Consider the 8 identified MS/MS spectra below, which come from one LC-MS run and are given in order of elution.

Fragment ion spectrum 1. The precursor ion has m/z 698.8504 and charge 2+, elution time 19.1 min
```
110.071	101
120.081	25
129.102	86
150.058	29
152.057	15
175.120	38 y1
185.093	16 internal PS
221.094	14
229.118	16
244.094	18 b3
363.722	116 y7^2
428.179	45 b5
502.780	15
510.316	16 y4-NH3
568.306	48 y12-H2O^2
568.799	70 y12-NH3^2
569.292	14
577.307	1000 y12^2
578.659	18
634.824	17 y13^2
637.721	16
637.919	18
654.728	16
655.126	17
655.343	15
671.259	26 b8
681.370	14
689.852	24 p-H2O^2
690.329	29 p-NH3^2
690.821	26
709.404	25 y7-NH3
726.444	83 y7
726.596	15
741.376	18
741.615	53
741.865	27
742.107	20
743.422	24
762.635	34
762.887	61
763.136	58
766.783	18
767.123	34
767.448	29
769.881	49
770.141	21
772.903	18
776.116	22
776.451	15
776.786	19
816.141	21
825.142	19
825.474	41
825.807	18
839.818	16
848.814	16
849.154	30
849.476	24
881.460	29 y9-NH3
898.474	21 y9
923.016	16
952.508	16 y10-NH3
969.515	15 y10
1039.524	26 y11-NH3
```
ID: AGDPSAGDGAAPRVR, fairly confident, 90%

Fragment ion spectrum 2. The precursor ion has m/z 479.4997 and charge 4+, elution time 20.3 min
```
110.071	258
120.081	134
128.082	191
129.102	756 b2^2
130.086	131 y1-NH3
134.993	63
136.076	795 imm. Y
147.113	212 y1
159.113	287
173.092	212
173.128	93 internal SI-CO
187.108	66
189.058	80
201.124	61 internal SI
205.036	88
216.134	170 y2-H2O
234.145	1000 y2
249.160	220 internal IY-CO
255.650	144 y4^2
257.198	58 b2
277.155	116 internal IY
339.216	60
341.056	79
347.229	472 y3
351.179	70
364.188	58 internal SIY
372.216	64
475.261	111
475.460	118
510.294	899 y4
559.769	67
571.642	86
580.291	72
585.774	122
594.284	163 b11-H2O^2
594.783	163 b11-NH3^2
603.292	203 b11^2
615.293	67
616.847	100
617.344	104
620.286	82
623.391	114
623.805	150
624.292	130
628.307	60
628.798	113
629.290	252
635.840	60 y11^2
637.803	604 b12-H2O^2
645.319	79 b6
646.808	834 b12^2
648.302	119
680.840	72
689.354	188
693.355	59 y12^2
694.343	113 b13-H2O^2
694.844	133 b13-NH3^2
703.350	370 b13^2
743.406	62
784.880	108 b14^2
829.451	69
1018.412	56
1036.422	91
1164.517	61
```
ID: KKDTGDTRESSSIYISK, confident, 99%

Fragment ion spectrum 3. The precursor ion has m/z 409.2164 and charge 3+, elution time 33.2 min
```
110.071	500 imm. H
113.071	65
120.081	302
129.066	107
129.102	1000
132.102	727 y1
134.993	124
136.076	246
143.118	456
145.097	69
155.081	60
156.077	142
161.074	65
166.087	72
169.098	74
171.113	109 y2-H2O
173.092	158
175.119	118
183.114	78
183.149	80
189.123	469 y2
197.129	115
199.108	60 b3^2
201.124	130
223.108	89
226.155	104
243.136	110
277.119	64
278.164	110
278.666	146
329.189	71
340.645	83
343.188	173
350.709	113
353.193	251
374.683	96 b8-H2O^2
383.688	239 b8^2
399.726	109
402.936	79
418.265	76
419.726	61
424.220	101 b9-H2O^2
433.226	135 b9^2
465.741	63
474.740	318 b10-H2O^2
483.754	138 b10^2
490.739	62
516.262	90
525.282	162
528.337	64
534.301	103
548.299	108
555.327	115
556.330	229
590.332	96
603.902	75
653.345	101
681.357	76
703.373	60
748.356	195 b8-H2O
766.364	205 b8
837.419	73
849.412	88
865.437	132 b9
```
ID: KMHGGGPTVTAGL, confident, 99%

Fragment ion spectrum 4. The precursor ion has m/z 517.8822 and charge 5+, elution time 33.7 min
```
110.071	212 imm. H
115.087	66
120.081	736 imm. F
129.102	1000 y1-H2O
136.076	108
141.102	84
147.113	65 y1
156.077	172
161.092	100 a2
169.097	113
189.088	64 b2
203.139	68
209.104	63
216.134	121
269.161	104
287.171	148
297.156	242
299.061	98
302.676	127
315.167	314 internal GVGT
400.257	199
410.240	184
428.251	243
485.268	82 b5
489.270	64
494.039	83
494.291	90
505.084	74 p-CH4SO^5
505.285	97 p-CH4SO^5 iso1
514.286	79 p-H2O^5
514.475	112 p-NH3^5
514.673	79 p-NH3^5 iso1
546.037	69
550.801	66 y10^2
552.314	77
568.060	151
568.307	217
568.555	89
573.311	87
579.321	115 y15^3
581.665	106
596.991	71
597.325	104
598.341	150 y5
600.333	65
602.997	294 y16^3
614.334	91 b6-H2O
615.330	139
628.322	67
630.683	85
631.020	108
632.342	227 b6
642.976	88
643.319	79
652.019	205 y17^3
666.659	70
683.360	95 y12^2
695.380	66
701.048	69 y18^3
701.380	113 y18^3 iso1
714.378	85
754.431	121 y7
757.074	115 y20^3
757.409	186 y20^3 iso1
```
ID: TSKPAFFAEKLHQAM[+15.9949]KGVGTRHK, confident, 99%

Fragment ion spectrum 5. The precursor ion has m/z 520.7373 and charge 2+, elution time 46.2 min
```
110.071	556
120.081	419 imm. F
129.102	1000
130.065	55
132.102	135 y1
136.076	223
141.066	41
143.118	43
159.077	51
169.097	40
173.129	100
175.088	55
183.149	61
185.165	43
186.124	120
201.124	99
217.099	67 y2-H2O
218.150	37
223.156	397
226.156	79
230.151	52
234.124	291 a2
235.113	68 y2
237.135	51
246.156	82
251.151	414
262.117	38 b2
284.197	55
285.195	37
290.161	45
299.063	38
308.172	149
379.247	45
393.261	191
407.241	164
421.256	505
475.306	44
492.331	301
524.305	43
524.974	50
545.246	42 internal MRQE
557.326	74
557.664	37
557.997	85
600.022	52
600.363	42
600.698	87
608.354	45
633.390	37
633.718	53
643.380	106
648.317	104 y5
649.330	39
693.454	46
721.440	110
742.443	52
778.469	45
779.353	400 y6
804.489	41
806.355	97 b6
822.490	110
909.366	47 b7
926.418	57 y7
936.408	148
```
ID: NFMRQECL, confident, 98%

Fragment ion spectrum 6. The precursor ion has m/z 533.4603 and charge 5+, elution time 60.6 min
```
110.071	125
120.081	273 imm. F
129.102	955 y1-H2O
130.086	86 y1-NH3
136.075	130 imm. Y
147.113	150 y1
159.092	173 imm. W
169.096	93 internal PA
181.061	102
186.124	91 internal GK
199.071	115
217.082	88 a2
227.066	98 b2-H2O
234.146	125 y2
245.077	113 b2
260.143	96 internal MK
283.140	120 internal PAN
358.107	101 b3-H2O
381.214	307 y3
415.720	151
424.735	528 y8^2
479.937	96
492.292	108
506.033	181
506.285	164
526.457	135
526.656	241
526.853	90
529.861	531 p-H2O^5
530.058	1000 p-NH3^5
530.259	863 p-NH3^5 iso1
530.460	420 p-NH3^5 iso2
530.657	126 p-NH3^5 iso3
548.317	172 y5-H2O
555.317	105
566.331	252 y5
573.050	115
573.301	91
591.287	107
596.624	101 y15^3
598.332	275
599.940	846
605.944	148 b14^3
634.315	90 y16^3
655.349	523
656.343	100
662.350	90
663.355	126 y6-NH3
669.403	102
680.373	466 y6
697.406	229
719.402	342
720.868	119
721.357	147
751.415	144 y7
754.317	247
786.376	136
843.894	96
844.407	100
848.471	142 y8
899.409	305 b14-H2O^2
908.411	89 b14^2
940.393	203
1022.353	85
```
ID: EDMMKKLWGDRYFDPANGKFSK, fairly confident, 90%

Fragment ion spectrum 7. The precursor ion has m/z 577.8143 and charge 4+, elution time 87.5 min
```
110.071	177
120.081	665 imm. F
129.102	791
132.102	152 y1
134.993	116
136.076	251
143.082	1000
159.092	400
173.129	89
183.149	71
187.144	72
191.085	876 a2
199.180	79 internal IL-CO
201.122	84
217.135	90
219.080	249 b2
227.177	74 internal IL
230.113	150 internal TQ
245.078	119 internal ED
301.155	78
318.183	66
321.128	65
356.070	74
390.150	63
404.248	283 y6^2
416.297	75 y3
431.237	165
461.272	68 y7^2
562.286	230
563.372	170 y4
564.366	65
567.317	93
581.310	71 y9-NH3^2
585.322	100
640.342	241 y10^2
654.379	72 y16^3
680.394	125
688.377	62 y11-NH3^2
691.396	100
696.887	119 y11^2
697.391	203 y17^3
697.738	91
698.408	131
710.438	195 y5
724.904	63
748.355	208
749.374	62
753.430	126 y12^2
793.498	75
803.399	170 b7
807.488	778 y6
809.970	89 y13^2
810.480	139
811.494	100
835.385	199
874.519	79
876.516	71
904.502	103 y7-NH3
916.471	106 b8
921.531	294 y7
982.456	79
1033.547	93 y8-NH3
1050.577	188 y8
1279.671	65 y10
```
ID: SMEDVKILLTQENPFFRKL, confident, 99%

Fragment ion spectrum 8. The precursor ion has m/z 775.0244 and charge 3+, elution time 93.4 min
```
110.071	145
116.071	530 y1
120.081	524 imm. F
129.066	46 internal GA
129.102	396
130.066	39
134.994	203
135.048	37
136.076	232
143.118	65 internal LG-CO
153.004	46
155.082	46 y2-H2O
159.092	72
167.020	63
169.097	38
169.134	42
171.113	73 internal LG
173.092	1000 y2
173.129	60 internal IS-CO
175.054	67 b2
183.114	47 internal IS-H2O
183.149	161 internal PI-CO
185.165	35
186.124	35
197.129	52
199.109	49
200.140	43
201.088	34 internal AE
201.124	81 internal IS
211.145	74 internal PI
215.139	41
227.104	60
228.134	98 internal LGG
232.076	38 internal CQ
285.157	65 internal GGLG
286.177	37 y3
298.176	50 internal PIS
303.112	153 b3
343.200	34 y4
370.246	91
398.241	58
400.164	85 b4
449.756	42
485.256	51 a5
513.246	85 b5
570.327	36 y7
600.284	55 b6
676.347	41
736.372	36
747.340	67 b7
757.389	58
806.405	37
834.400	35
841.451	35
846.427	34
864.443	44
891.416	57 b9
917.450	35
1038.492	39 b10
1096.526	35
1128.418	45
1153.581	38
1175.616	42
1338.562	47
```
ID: ACQPISFSGFGAEDDDLGGLGLGP, confident, 99%

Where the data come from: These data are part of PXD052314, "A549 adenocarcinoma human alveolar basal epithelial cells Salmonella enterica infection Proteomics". The study covers Escherichia coli and Homo sapiens. The sample: strain: A549; material: cells. No enzymatic digestion preceded the measurement of these peptides. The spectra come from Orbitrap Exploris 480, and fragmentation was by HCD.